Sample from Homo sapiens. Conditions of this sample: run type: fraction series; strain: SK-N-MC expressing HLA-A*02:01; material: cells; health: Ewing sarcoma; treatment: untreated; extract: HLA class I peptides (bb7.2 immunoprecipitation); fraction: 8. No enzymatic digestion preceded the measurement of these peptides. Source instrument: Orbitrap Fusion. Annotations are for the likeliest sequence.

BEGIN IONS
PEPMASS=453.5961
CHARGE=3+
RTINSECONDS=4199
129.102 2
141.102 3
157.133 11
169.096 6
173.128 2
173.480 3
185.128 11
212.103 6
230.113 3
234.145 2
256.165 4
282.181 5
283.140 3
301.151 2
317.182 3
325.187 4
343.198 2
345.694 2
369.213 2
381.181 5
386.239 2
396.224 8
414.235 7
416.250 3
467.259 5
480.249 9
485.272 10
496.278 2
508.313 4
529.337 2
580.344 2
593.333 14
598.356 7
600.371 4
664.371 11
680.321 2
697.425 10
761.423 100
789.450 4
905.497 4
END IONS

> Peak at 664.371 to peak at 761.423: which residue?
Observed difference: 97.052. Matching residue: proline (P). Residue mass: 97.053.

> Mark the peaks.
y1-H2O at 129.102, int(PA-CO) at 141.102, a2 at 157.133, int(PA) at 169.096, b2 at 185.128, int(AAS-H2O) at 212.103, int(AAS) at 230.113, y2 at 234.145, b3 at 256.165, int(ALP) at 282.181, int(AASA) at 301.151, y3-CH4SO at 317.182, int(LAAS) at 343.198, int(SALP) at 369.213, y3 at 381.181, a5 at 386.239, b5-H2O at 396.224, b5 at 414.235, y4-CH4SO at 416.250, b6-H2O at 467.259, y4 at 480.249, b6 at 485.272, y5-CH4SO at 529.337, b7-H2O at 580.344, y5 at 593.333, b7 at 598.356, y6-CH4SO at 600.371, y6 at 664.371, y7-CH4SO at 697.425, y7 at 761.423

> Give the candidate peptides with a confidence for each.
* ALAASALPALVM(+15.99)SK 98%

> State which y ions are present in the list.
y2, y3, y4, y5, y6 and y7.

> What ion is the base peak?
m/z 761.423 is assigned as y7, that is, the last 7 residues (PALVMSK), charge 1+.

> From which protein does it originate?
Large ribosomal subunit protein uL4 (RPL4, P36578), residues 127 to 140.

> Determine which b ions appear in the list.
b2, b3, b5, b6 and b7.